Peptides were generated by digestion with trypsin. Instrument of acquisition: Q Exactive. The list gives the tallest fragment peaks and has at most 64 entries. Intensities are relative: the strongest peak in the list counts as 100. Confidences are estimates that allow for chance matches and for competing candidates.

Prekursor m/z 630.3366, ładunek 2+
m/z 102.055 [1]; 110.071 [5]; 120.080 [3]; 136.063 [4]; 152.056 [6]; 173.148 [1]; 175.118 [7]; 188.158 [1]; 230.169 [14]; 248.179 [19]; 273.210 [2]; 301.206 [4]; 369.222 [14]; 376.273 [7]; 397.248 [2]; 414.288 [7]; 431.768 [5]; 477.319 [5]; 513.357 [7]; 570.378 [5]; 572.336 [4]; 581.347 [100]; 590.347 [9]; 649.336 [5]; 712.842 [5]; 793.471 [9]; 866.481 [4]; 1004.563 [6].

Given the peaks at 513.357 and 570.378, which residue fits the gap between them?
The observed gap, 57.021, agrees with the residue mass of glycine (G), 57.021.

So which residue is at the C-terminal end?
Arginine, i.e. R.

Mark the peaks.
175.12 y1 +R
369.22 y3 +PP
301.21 b1 +(tmt)-A
414.29 b2 +L
513.36 b3 +V
570.38 b4 +G
649.34 y7-H3PO4
793.47 b7-H3PO4
273.21 a1
581.35 parent-H3PO4 2+
230.17 tag ion

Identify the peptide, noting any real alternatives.
(tmt)-ALVGPGS(ph)PPR, very high

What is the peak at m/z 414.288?
It is b2 at m/z 414.288: the first 2 residues (AL), charge 1+.

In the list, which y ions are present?
y1 and y3.

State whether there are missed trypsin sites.
Zero missed sites.